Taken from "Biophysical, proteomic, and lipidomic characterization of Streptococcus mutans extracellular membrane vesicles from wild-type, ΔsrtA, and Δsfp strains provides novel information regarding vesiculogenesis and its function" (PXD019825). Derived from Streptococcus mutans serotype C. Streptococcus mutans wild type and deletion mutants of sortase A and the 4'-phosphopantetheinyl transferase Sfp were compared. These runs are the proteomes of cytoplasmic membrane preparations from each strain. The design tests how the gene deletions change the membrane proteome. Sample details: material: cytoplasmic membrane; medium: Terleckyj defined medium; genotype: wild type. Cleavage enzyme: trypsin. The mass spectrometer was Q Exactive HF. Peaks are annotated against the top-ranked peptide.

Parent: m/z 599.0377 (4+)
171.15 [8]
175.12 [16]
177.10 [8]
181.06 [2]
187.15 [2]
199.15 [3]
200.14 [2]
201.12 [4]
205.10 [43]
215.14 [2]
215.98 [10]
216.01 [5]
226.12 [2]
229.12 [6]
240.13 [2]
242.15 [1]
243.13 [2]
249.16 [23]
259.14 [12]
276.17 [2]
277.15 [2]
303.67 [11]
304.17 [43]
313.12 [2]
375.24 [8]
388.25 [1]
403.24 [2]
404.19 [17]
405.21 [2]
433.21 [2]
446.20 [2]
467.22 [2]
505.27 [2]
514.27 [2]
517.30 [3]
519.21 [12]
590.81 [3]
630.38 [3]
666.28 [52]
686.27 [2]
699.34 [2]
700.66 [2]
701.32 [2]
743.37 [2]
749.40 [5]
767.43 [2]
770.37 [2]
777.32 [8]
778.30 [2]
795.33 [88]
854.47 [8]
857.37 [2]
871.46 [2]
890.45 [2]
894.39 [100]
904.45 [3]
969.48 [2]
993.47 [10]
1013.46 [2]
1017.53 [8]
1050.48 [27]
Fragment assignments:
388.25 y3
517.30 y4
630.38 y5
767.43 y6
854.47 y7
1017.53 y8
590.81 y9(2+)
277.15 b2
405.21 b3
699.34 y11-NH3(2+)
1050.48 y17-NH3(2+)
259.14 b2-H2O
249.16 a2
Peptide: YLQSDKEDSFYYSHLELQK (99%)
PTMs: none; Precursor mass error: -0.3 ppm; Cleavages seen: 9 of 18; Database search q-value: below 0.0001; Protein: Insulinase family protein (IGS65_007540, A0AAX1K1J2); Species: Streptococcus mutans